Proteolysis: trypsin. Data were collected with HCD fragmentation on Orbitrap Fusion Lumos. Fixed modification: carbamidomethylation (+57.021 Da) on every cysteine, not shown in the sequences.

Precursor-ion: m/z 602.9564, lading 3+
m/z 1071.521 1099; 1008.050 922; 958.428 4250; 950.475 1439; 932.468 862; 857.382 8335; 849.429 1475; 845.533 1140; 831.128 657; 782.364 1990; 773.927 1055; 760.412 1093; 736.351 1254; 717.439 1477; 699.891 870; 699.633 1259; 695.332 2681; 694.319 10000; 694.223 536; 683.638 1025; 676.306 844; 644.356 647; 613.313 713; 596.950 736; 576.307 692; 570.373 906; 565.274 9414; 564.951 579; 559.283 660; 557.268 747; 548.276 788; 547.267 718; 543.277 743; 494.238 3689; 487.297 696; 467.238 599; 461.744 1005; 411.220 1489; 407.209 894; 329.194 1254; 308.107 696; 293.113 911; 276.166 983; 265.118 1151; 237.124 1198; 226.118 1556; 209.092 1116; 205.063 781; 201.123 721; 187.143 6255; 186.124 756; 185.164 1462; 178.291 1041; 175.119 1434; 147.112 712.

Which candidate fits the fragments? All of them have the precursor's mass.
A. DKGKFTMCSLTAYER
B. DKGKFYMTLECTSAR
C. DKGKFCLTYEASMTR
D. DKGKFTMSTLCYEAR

C, that is, DKGKFCLTYEASMTR.

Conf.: 99%
Peak identities: y1 = 175.119 | y2 = 276.166 | y3 = 407.209 | y4 = 494.238 | y5 = 565.274 | y6 = 694.319 | y7 = 857.382 | y8 = 958.428 | y9 = 1071.521 | y13^2+ = 782.364 | b5 = 576.307 | b6 = 736.351 | b7 = 849.429 | b8 = 950.475 | b9^2+ = 557.268 | y5-H2O = 547.267 | y6-H2O = 676.306 | b2-H2O = 226.118 | b5-NH3 = 559.283 | b8-H2O = 932.468 | parent-H2O^3+ = 596.950 | internal KG = 186.124 | internal TY-CO = 237.124 | internal TY = 265.118 | internal YE = 293.113 | internal FC = 308.107